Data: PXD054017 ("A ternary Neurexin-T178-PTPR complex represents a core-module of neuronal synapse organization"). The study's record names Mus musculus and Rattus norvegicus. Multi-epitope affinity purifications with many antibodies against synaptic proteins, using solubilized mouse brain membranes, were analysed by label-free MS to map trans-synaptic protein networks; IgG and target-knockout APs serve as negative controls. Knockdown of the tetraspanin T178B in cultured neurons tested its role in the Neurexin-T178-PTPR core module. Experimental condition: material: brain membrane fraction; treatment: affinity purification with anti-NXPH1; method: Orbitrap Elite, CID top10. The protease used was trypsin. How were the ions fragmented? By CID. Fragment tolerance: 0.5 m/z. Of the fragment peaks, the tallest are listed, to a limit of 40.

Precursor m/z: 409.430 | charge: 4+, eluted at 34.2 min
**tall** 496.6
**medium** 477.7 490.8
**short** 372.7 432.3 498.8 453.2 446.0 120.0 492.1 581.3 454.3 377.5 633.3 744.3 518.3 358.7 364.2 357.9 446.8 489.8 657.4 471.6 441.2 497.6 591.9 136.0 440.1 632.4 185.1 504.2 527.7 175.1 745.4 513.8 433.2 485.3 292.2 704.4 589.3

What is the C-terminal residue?
Arginine (R)

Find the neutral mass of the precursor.
Result 1633.691 Da; calc: (m/z − 1.00728) × 4.

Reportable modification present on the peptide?
No modification to report.

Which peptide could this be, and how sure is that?
FGYRDDHYQYDR
Match confidence: near certain

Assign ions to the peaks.
y3 +YDR 453.2 | y4 +Q 581.3 | y5^2 +Y 372.7 | y7^2 +DH 498.8 | y10^3 +YRD 477.7 | y11^3 +G 496.6 | b7^2 446.0 | y6-18^2 432.3

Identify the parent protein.
Protein piccolo (Pclo, Q9QYX7, Mus musculus), residues 2896 to 2907 (not unique: other genes encoding it, 1).